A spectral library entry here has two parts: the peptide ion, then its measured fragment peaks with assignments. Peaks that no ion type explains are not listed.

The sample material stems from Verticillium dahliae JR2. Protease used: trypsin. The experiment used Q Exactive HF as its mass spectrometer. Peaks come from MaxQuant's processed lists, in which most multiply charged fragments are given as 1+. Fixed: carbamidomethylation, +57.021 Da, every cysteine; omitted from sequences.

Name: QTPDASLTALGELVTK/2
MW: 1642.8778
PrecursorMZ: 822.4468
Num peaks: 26
129.1026 8 y1-H2O
147.1128 17 y1
201.1229 6 int(SL)
202.1186 30 a2
212.1022 34 b2-H2O
213.0876 68 b2-NH3
230.1139 33 b2
242.1503 9 int(ALG)
248.1600 30 y2
284.1236 39 int(PDA)
347.2279 9 y3
371.1551 23 int(PDAS)
425.1658 24 b4-NH3
460.3142 9 y4
496.2055 8 b5-NH3
646.3767 57 y6
707.8872 7 y14^2
759.4576 40 y7
813.4396 16 precursor-H2O^2
830.4938 28 y8
931.5435 95 y9
1044.6345 33 y10
1131.6624 37 y11
1202.6866 24 y12
1317.7262 17 y13
1414.7825 100 y14
How sure: 99%

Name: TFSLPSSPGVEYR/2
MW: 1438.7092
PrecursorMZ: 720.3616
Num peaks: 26
120.0811 16 imm. F
136.0757 10 imm. Y
173.1291 6 int(SL-CO)
175.1192 6 y1
183.1134 2 int(SL-H2O)
185.0922 1 int(PS)
201.1243 4 int(SL)
221.1288 32 a2
229.1182 1 int(VE)
235.1068 2 int(FS)
249.1237 20 b2
298.1766 7 int(SLP)
308.1595 2 a3
318.1451 41 b3-H2O
336.1555 21 b3
338.1826 8 y2
431.2303 2 b4-H2O
496.2510 4 y9^2
623.3160 1 y5
703.3402 1 y6-NH3
807.3957 4 y7
894.4301 9 y8
973.4731 4 y9-H2O
991.4860 100 y9
1104.5629 2 y10
1191.5981 18 y11
How sure: 99%